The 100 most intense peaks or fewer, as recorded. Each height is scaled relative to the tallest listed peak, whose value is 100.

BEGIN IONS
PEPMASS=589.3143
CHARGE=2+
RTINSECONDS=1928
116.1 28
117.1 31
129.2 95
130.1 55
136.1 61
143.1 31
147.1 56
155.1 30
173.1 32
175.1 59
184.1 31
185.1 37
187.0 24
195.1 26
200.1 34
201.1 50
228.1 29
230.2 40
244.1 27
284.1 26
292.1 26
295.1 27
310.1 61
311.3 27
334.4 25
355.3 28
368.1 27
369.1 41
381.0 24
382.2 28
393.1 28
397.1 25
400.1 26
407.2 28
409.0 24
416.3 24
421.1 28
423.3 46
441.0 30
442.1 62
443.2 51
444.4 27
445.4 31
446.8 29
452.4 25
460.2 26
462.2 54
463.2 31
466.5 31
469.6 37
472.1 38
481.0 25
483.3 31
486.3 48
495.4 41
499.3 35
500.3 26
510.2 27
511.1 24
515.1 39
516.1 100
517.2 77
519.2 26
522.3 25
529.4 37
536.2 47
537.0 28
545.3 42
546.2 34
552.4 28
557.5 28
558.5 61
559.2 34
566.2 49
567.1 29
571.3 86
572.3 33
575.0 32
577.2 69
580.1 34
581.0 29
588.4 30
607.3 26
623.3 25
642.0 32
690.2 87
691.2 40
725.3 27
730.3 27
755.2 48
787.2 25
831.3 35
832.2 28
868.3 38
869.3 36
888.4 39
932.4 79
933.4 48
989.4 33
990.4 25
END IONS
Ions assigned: {"117.1": "a1", "136.1": "immonium Y", "147.1": "y1", "228.1": "b2-H2O", "292.1": "y2-H2O", "310.1": "y2", "416.3": "y7++", "423.3": "y3", "519.2": "y4-NH3", "536.2": "y4", "580.1": "prec-H2O++", "730.3": "y6", "755.2": "b7", "831.3": "y7", "868.3": "b8", "932.4": "y8", "933.4": "y8 iso1"}
Best hit: (+57.02)-STTTGHIIYK
ID confidence: moderate
Competing matches: STTTGH(+57.02)IIYK (very low)
The site of the modification is ambiguous.
Protein: Elongation factor 1-alpha (PBANKA_1133300, A0A077XDU3)
Position in protein: 21-30
Protein's organism: Plasmodium berghei
Precursor neutral mass: 1176.614 Da

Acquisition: Sampled organism(s): Plasmodium berghei ANKA. Recorded for this sample: strain: ANKA; material: purified gametocytes; extract: co-immunoprecipitation, on-bead trypsin digest. Protein digestion was performed with trypsin. Measured on Orbitrap Fusion Lumos. Fragment tolerance: 0.5 m/z.